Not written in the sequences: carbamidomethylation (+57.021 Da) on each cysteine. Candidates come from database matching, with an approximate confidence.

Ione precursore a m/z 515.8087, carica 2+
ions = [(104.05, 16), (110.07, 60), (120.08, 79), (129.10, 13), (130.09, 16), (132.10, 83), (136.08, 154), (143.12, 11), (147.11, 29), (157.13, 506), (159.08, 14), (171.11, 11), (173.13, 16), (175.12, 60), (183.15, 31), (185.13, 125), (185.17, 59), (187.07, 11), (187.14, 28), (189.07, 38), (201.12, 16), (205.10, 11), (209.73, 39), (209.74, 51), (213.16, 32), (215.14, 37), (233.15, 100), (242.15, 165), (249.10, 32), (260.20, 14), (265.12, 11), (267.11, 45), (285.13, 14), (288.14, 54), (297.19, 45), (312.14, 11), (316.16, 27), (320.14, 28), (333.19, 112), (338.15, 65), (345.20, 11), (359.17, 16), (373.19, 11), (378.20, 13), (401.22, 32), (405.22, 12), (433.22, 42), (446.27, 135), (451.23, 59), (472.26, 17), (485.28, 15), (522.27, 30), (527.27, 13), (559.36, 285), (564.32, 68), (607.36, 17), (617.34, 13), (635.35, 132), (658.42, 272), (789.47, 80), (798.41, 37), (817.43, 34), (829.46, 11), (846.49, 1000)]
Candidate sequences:
#1 AIGMVLLGTR | near certain, 99%
Mods: none
Error: +2.3 ppm
Source protein: Serpin B13 (SERPINB13, Q9UIV8)
Organism: Homo sapiens
Precursor neutral mass: 1029.603 Da
Peak annotations: 104.05 M immonium; 143.12 int(IG-CO); 157.13 a2; 159.08 int(GT); 171.11 int(IG); 175.12 y1; 185.13 b2; 185.17 int(VL-CO); 189.07 int(GM); 213.16 int(VL); 242.15 b3; 288.14 int(GMV); 316.16 y3-NH3; 333.19 y3; 345.20 a4; 373.19 b4; 401.22 int(IGMV); 446.27 y4; 472.26 b5; 559.36 y5; 658.42 y6; 789.47 y7; 829.46 y8-NH3; 846.49 y8

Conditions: The sample comes from Homo sapiens. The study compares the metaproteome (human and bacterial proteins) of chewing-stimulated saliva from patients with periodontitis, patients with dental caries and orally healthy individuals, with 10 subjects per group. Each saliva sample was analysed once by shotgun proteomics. Sample conditions: material: stimulated saliva; extract: LysC and trypsin digest; method: nano-LC C18 reversed phase, Q Exactive HF, top12 DDA HCD. Fragmentation was done with HCD.